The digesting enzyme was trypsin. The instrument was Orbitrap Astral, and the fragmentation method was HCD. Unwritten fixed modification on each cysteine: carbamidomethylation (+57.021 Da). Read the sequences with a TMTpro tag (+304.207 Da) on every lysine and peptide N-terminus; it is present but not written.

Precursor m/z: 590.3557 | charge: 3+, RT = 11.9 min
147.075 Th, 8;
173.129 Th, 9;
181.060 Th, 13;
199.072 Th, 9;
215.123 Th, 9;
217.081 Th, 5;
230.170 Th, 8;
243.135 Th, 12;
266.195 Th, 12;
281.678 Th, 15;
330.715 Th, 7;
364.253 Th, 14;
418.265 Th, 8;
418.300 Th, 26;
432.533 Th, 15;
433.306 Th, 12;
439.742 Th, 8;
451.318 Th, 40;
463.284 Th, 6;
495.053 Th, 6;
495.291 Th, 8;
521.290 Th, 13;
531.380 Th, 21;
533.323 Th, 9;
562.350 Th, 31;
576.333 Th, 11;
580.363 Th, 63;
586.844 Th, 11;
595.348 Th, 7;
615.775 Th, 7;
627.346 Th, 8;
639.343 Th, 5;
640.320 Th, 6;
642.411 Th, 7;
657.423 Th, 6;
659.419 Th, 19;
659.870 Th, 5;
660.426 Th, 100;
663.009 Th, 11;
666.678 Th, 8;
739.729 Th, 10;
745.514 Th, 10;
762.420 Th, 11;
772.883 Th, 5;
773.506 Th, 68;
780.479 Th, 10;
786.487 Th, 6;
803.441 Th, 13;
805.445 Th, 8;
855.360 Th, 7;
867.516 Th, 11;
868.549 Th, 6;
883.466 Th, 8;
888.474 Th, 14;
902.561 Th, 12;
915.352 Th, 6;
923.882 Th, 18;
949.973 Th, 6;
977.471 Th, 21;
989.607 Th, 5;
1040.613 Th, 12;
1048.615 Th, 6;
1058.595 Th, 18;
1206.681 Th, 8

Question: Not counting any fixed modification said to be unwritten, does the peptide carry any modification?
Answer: No modification to report.

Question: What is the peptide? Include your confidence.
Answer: ILELESSLEK
Match confidence: almost certain

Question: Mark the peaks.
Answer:
  451.318 y1
  580.363 y2
  780.479 y4
  867.516 y5
  418.300 b1
  531.380 b2
  660.426 b3
  773.506 b4
  902.561 b5
  433.306 y1-H2O
  562.350 y2-H2O
  281.678 y2-H2O^2
  642.411 b3-H2O
  1058.595 b7-H2O
  745.514 a4
  199.072 internal ES-H2O
  217.081 internal ES
  243.135 internal LE

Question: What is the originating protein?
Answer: Golgin subfamily A member 4 (GOLGA4, Q13439), residues 569 to 578.

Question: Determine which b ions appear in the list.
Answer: b1, b2, b3, b4 and b5.

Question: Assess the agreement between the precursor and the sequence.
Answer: The error is -1.5 ppm, given a calculated m/z of 590.3566.

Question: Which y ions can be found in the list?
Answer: y1, y2, y4 and y5.